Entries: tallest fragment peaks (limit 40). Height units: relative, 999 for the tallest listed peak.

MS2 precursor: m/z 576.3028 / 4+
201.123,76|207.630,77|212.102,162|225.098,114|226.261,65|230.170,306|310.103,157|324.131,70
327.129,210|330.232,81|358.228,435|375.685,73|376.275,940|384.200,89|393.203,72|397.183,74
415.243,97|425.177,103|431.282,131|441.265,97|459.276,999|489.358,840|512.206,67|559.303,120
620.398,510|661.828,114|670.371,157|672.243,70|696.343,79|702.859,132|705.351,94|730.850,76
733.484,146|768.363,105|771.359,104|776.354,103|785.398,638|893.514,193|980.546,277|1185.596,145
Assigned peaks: 376.275 y1 | 489.358 y2 | 620.398 y3 | 733.484 y4 | 893.514 y5 | 980.546 y6 | 559.303 y7++ | 702.859 y10++ | 358.228 b1 | 459.276 b2 | 670.371 b4 | 785.398 b5 | 1185.596 b9 | 661.828 b10++ | 705.351 b11++ | 441.265 b2-H2O | 768.363 b5-NH3 | 696.343 b11-H2O++ | 776.354 b12-H2O++ | 330.232 a1 | 431.282 a2 | 212.102 int(PN) | 225.098 int(HS) | 324.131 int(GEH) | 327.129 int(PND) | 425.177 int(TGEH) | 230.170 intact tag
Plausible peptides:
#1 [TMT6plex]-QTPNDLTGEHSC[Carbamidomethyl]IMLK[TMT6plex] (very strong)
Modifications: a TMT 6/10/11-plex tag on the N-terminus, carbamidomethylation on C12 and a TMT 6/10/11-plex tag on K16
Mass error: -1.8 ppm
Matched intensity: 87%
Precursor neutral mass: 2301.182 Da

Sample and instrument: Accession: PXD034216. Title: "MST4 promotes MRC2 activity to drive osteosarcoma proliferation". Sample organism: Homo sapiens. Sample conditions: strain: SaOS-2; material: osteosarcoma cells; tmt mix: MST4 overexpression and empty vector control, three replicates each. The digestion used trypsin. Acquisition details: instrument Orbitrap Fusion, fragmentation HCD.